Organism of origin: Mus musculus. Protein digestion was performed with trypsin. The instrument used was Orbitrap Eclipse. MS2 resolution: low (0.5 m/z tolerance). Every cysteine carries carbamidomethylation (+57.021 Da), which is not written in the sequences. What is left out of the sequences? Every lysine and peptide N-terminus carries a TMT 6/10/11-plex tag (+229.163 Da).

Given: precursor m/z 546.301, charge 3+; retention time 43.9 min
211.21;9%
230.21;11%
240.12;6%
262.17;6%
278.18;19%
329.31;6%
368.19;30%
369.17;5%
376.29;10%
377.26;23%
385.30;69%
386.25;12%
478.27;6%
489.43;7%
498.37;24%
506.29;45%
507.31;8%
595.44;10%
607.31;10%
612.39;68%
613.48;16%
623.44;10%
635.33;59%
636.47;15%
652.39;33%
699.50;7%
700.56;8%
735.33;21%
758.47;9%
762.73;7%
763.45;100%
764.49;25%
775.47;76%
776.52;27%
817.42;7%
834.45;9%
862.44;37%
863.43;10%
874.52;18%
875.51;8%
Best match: FEEQVYNIPIR 99%
Explained intensity: 75% | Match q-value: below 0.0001 | Source protein: Cadherin-17 (Cdh17, Q9R100) | Species: Mus musculus | Order not shown by the fragments: P9-R11
Fragment matches: 377.26 = b1; 385.30 = y3; 386.25 = y3 iso1; 478.27 = a2; 498.37 = y4; 506.29 = b2; 507.31 = b2 iso1; 607.31 = a3; 612.39 = y5; 613.48 = y5 iso1; 635.33 = b3; 636.47 = b3 iso1; 758.47 = y6-NH3; 763.45 = b4; 764.49 = b4 iso1; 775.47 = y6; 776.52 = y6 iso1; 862.44 = b5; 863.43 = b5 iso1; 874.52 = y7; 875.51 = y7 iso1